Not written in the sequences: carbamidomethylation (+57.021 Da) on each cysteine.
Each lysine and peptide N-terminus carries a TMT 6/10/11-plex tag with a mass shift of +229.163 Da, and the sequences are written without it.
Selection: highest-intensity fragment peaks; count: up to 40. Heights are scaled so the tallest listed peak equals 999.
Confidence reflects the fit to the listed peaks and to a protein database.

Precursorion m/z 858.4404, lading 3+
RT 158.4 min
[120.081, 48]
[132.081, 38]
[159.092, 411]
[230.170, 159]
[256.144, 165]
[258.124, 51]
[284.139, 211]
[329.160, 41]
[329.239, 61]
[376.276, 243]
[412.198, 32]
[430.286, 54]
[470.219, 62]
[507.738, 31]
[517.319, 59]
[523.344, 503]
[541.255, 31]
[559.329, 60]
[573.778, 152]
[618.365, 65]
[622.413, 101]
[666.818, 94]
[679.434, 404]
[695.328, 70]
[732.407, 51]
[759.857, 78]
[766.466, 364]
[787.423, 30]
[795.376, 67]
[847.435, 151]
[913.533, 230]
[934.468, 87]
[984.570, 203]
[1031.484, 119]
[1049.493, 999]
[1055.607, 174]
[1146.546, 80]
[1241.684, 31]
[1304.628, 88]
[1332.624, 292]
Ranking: {"VTSTNDSDPWWAAFSGVFK": "high, 99%"}
Calculated mass: 2572.3004 Da
Precursor mass error: -0.4 ppm
Share of listed intensity explained: 89%
Backbone bonds with an ion: 18 of 18
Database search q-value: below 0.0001
Protein match: N-acyl-aliphatic-L-amino acid amidohydrolase (GFUS, A0ABI8A0W7)
Measured neutral mass: 2572.299 Da
Ions assigned: {"1049.493": "b8", "523.344": "y2", "159.092": "imm W", "679.434": "y4", "766.466": "y5", "1332.624": "b10", "376.276": "y1", "913.533": "y6", "284.139": "int. PW", "984.570": "y7", "1055.607": "y8", "256.144": "int. PW-CO", "230.170": "tag ion", "847.435": "b6", "1031.484": "b8-H2O", "622.413": "y3", "1304.628": "a10", "934.468": "b7", "1146.546": "b9", "618.365": "b4", "470.219": "int. PWW", "329.239": "b1", "517.319": "b3", "430.286": "b2", "732.407": "b5", "258.124": "int. WA", "120.081": "imm F", "329.160": "int. WAA", "541.255": "int. PWWA", "1241.684": "y9"}

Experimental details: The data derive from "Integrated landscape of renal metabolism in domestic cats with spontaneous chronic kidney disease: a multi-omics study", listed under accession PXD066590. The sample under study is from Felis catus. The proteins had been digested by trypsin. Instrument of acquisition: Orbitrap Fusion Lumos.